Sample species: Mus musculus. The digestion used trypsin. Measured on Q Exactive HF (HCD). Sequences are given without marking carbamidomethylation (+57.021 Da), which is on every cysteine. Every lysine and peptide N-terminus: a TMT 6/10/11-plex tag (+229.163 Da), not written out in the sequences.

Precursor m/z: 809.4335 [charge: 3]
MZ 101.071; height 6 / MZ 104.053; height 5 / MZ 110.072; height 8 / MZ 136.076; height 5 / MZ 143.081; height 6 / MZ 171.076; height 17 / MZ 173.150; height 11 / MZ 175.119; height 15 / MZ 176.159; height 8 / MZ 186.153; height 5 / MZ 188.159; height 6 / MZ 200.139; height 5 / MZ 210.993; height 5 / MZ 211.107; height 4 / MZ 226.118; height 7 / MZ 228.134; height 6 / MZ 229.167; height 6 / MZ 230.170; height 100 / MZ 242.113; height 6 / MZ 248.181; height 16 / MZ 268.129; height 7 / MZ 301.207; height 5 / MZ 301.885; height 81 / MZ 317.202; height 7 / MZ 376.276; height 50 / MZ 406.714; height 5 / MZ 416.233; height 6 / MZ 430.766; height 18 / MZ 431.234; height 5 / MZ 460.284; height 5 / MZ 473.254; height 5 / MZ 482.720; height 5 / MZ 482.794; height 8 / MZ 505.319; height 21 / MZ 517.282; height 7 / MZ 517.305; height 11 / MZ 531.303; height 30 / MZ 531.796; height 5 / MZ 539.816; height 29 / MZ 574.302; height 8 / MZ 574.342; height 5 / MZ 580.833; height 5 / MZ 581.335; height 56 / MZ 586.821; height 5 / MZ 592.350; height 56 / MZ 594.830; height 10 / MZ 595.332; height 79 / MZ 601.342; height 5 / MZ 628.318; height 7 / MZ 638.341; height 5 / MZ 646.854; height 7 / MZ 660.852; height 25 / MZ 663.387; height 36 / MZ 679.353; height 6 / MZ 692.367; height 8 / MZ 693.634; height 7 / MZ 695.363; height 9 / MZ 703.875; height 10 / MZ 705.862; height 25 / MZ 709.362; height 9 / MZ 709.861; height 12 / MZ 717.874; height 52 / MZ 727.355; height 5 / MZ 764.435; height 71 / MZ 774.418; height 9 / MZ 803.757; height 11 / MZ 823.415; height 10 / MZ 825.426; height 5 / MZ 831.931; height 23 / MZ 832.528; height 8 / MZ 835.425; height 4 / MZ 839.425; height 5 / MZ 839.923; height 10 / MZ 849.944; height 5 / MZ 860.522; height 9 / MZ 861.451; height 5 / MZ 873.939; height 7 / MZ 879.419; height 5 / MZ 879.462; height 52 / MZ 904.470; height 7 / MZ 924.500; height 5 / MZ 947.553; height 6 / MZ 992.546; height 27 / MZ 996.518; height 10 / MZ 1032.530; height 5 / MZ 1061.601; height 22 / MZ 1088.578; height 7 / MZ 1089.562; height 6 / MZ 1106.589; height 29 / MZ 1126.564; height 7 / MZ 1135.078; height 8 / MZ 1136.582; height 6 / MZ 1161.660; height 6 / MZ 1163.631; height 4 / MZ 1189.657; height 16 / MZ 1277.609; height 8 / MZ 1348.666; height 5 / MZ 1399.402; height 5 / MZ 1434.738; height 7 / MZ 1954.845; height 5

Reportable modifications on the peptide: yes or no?
No.

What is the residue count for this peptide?
16 amino acid residues.

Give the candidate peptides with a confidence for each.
{"SKGESNQMNLDTASEK": "secure"}

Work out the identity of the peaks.
y1 376.276, y2 505.319, y3 592.350, y4 663.387, y5 764.435, y6 879.462, y7 992.546, y8 1106.589, b1 317.202, b4 860.522, b4^2 430.766, b5 947.553, b6 1061.601, b6^2 531.303, b7 1189.657, b7^2 595.332, b8^2 660.852, b9 1434.738, b9^2 717.874, b10^2 774.418, b11^2 831.931, y3-H2O 574.342, y6-H2O 861.451, y8-H2O 1088.578, y8-NH3 1089.562, y10-NH3 1348.666, b7-NH3^2 586.821, b9-NH3^2 709.362, b11-NH3^2 823.415, b12-NH3^2 873.939, a4 832.528, a7 1161.660, precursor-NH3^3 803.757, int NL-CO 200.139, int NL 228.134, imm. Q 101.071, imm. M 104.053, whole tag 230.170, b9-NH3^2 isotope 709.861

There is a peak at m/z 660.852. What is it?
The signal at m/z 660.852 is annotated b8^2: the first 8 residues (SKGESNQM), charge 2+.

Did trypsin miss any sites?
Missed after K2; count 1.